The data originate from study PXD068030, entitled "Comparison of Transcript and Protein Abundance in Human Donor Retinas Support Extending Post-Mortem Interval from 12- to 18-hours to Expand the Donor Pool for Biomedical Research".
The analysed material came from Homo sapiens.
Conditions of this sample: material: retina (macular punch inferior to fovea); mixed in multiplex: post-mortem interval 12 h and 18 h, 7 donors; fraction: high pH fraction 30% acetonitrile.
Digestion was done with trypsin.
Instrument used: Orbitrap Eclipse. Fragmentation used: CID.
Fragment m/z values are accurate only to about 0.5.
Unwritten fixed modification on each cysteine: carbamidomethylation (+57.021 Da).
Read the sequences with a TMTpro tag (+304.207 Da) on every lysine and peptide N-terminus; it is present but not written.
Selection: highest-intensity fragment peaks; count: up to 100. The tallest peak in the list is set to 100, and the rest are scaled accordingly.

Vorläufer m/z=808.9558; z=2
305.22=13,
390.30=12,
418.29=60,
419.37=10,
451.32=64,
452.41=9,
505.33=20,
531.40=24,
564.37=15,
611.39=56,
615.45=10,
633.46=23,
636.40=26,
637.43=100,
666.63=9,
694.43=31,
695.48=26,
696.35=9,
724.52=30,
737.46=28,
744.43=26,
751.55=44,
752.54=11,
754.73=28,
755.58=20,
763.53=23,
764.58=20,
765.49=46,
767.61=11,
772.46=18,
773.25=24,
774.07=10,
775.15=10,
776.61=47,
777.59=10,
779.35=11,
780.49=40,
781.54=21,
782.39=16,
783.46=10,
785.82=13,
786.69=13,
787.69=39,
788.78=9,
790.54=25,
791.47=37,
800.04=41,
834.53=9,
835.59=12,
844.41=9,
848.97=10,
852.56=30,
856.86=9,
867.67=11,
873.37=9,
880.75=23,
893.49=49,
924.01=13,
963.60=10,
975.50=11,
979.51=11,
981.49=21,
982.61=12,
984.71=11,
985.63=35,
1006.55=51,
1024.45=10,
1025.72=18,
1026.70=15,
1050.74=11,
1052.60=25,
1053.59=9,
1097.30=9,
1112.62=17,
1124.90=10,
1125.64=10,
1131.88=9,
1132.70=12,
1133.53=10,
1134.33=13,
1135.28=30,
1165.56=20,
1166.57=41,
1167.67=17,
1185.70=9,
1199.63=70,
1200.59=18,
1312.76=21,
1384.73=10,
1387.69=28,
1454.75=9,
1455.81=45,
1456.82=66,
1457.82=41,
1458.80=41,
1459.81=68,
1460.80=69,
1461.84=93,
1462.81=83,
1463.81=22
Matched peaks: 451.32 y1, 611.39 y2, 724.52 y3, 852.56 y4, 981.49 y5, 1112.62 y6, 1199.63 y7, 418.29 b1, 505.33 b2, 636.40 b3, 765.49 b4, 893.49 b5, 1006.55 b6, 1166.57 b7, 390.30 a1, 737.46 a4, 800.04 precursor-H2O²⁺, 419.37 b1 13C, 452.41 y1 13C, 982.61 y5 13C, 1167.67 b7 13C, 1200.59 y7 13C
Candidates, best first:
1. LSMEQICK, probability 99%
Mods: only the fixed ones; Elemental formula: C57[13C]14H123N13[15N]4O20S2; Monoisotopic mass: 1615.8923 Da; Error: +2.9 ppm; Intensity explained: 29%; Protein's organism: Homo sapiens; Stretches of unproven order: none